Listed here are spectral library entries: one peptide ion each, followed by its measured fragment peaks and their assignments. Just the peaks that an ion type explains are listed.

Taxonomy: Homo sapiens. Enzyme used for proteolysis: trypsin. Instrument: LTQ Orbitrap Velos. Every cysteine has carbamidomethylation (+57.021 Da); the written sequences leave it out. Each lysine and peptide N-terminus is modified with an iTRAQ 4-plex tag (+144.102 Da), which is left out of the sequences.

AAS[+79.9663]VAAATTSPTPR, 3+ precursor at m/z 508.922
145.108 : 29 intact tag; 158.092 : 12 y1-NH3; 175.119 : 57 y1; 235.640 : 21 y4^2;
255.145 : 29 y2-NH3; 270.151 : 14 y5-H2O^2; 272.172 : 40 y2; 287.185 : 14 b2;
356.205 : 44 b3-H3PO4; 452.261 : 16 y4-H2O; 455.274 : 100 b4-H3PO4; 470.272 : 76 y4;
526.311 : 88 b5-H3PO4; 557.304 : 59 y5; 597.349 : 75 b6-H3PO4; 624.288 : 55 b5;
658.353 : 43 y6; 668.388 : 22 b7-H3PO4; 695.325 : 39 b6; 759.394 : 21 y7;
812.426 : 12 y8-H2O
Probability: 0.99

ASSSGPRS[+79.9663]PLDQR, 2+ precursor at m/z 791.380
112.087 : 5 Imm-R-NH3; 145.108 : 5 intact tag; 157.108 : 3 y1-H2O; 158.092 : 4 y1-NH3;
175.119 : 18 y1; 188.152 : 3 a1; 216.146 : 4 b1; 285.167 : 10 b2-H2O;
286.151 : 17 y2-NH3; 303.178 : 100 b2; 362.218 : 2 a3; 372.201 : 3 b3-H2O;
390.210 : 2 b3; 418.207 : 1 y3; 459.238 : 3 b4-H2O; 477.246 : 2 b4;
516.253 : 3 b5-H2O; 534.262 : 5 b5; 591.308 : 3 b11-H3PO4^2; 610.336 : 2 y5-H2O;
628.342 : 10 y5; 631.318 : 2 b6; 697.365 : 2 y6-H3PO4; 742.392 : 7 prec-H3PO4^2;
759.433 : 2 a7; 770.386 : 2 b7-NH3; 787.417 : 2 b7; 856.441 : 5 b8-H3PO4;
1181.605 : 7 b11-H3PO4
Probability: 0.99

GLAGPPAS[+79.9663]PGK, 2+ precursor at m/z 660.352
127.087 : 9 internal GP-CO; 145.108 : 24 intact tag; 155.081 : 9 internal GP; 174.135 : 15 a1;
202.130 : 67 b1; 252.134 : 4 internal GPP; 266.150 : 4 internal PPA; 287.220 : 57 a2;
291.215 : 70 y1; 315.215 : 72 b2; 348.236 : 26 y2; 358.257 : 20 a3;
386.252 : 51 b3; 390.230 : 14 y7-H3PO4^2; 443.274 : 60 b4; 445.289 : 100 y3;
514.310 : 47 y4-H3PO4; 540.328 : 5 b5; 585.348 : 21 y5-H3PO4; 611.365 : 8 prec-H3PO4^2;
682.401 : 34 y6-H3PO4; 777.440 : 5 b8-H3PO4; 779.453 : 47 y7-H3PO4; 836.474 : 22 y8-H3PO4;
907.509 : 5 y9-H3PO4
Probability: 0.99

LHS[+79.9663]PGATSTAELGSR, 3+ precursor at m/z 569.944
145.108 : 14 intact tag; 155.082 : 9 internal PG; 173.092 : 10 internal AT; 175.119 : 32 y1;
226.119 : 7 internal PGA; 232.641 : 9 b3-H3PO4^2; 258.194 : 11 b1; 281.167 : 17 b4-H3PO4^2;
281.629 : 9 b3^2; 309.678 : 41 b5-H3PO4^2; 319.173 : 40 y3; 330.156 : 8 b4^2;
345.197 : 24 b6-H3PO4^2; 358.667 : 100 b5^2; 394.185 : 22 b6^2; 395.253 : 9 b2;
395.720 : 10 b7-H3PO4^2; 414.247 : 21 y4-H2O; 432.257 : 66 y4; 435.703 : 36 b7-H2O^2;
464.274 : 90 b3-H3PO4; 543.289 : 10 y5-H2O; 561.299 : 61 y5; 618.349 : 17 b5-H3PO4;
632.337 : 76 y6; 689.386 : 18 b6-H3PO4; 733.384 : 48 y7; 820.417 : 45 y8;
921.460 : 17 y9
Probability: 0.99

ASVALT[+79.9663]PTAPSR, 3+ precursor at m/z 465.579
145.107 : 3 intact tag; 158.093 : 4 y1-NH3; 171.113 : 6 internal VA; 175.119 : 20 y1;
180.106 : 5 y3^2; 181.097 : 8 internal PT-H2O; 199.108 : 3 internal PT; 216.147 : 4 b1;
303.179 : 12 b2; 314.675 : 16 y6^2; 342.177 : 15 y3-NH3; 356.194 : 7 y7-H3PO4^2;
359.205 : 40 y3; 374.252 : 16 a3; 384.237 : 10 b3-H2O; 402.248 : 50 b3;
430.241 : 33 y4; 432.919 : 10 prec-H3PO4^3; 445.289 : 6 a4; 473.285 : 100 b4;
513.276 : 4 y5-H2O; 531.289 : 55 y5; 586.369 : 13 b5; 610.332 : 12 y6-H2O;
628.342 : 31 y6; 669.407 : 16 b6-H3PO4; 711.379 : 12 y7-H3PO4
Probability: 0.99